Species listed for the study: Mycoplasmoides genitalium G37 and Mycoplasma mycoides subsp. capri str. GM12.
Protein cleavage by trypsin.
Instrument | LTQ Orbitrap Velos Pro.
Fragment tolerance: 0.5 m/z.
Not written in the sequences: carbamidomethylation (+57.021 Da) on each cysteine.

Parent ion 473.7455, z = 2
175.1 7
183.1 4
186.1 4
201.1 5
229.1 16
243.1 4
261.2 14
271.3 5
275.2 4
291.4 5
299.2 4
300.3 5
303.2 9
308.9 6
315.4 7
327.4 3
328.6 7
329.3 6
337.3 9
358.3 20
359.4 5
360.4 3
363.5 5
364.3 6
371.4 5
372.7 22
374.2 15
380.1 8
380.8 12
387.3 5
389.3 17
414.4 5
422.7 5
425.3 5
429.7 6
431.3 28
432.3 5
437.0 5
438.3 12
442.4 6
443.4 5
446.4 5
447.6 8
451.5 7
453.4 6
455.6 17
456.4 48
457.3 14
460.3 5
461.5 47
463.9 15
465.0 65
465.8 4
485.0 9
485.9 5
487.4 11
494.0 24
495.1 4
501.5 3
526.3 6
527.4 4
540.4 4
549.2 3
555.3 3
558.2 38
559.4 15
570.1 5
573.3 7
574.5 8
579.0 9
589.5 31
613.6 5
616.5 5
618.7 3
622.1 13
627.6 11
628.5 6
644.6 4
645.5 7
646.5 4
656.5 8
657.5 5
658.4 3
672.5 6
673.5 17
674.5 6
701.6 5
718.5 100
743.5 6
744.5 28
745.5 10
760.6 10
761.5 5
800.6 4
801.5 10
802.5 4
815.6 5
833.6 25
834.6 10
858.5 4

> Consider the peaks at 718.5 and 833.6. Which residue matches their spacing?
The step is 115.1; aspartate (D) has residue mass 115.0 and matches it.

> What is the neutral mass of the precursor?
It is 945.476 Da, since (m/z − 1.00728) × 2 gives that value.

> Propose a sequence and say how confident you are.
IDELSGGQK
Assignment confidence: high, 98%

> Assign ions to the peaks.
{"y2": 275.2, "y4": 389.3, "y6": 589.5, "y7": 718.5, "y8": 833.6, "b2": 229.1, "b3": 358.3, "b5": 558.2, "b7": 672.5, "b8": 800.6, "b4-H2O": 453.4, "b5-H2O": 540.4, "parent-H2O^2": 465.0, "b3 M+1": 359.4, "b5 M+1": 559.4, "y8 M+1": 834.6}

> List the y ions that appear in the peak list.
y2, y4, y6, y7 and y8.

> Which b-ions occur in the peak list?
b2, b3, b5, b7 and b8.